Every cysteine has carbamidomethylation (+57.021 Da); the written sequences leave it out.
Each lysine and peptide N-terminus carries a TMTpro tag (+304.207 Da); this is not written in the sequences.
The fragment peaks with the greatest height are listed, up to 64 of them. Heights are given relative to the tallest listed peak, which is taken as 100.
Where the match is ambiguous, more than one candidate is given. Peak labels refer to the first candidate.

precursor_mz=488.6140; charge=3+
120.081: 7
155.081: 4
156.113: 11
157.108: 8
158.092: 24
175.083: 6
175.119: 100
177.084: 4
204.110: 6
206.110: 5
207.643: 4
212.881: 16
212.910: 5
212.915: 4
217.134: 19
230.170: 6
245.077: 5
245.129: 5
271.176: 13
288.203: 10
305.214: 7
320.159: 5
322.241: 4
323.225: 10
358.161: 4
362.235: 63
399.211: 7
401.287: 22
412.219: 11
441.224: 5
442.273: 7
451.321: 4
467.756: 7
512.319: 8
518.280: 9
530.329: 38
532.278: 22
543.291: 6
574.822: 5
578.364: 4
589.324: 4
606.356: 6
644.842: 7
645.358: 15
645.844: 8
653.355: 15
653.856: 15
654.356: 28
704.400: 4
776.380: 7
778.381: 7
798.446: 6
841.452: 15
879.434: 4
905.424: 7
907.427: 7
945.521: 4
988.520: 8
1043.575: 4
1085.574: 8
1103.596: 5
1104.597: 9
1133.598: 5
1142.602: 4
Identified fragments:
175.119 y(1)+
288.203 y(2)+
401.287 y(3)+
530.329 y(4)+
645.358 y(5)+
362.235 b(1)+
606.356 b(3)+
467.756 b(6)++
532.278 b(7)++
157.108 y(1)-H2O+
158.092 y(1)-NH3+
271.176 y(2)-NH3+
512.319 y(4)-H2O+
841.452 y(7)-NH3+
988.520 y(8)-NH3+
1085.574 y(9)-NH3+
543.291 y(9)-NH3++
578.364 a(3)+
217.134 PF-CO internal
245.077 DE internal
245.129 PF internal
358.161 DEL internal
120.081 imm F
305.214 whole tag
Match: GPFGRDELLR - very strong, 99%
Mods: only the fixed ones | Explained intensity: 59% | Measured neutral mass: 1462.820 Da

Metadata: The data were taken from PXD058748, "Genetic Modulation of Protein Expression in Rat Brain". The sample under study is from Rattus norvegicus. Conditions of this sample: material: whole brain. The digesting enzyme was trypsin. Acquired on Orbitrap Fusion with HCD.